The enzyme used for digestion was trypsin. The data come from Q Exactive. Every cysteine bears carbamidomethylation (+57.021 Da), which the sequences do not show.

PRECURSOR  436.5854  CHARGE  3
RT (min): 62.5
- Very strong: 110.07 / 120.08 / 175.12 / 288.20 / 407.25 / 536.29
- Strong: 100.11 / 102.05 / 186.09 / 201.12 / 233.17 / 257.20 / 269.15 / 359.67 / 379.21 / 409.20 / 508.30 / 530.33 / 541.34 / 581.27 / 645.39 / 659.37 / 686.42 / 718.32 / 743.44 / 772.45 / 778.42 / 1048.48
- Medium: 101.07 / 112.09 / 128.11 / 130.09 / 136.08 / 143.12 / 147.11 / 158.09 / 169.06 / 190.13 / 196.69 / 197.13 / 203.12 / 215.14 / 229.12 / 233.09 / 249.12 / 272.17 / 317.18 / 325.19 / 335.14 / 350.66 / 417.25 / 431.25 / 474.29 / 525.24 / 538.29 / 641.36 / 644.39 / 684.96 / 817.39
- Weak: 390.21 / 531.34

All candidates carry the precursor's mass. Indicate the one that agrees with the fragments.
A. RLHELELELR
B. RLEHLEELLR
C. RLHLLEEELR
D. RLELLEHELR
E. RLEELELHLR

It's A: RLHELELELR. Matched b and y ion counts: 10 for A, 8 for B, 4 for C, 3 for D and 3 for E.

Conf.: secure, 99%
Interpreted peaks: 102.05 Imm-E | 110.07 Imm-H | 112.09 Imm-R-NH3 | 158.09 y(1)-NH3+ | 175.12 y(1)+ | 288.20 y(2)+ | 325.19 b(5)++ | 407.25 b(3)+ | 417.25 y(3)+ | 508.30 a(4)+ | 530.33 y(4)+ | 536.29 b(4)+ | 641.36 y(5)-H2O+ | 659.37 y(5)+ | 772.45 y(6)+ | 778.42 b(6)+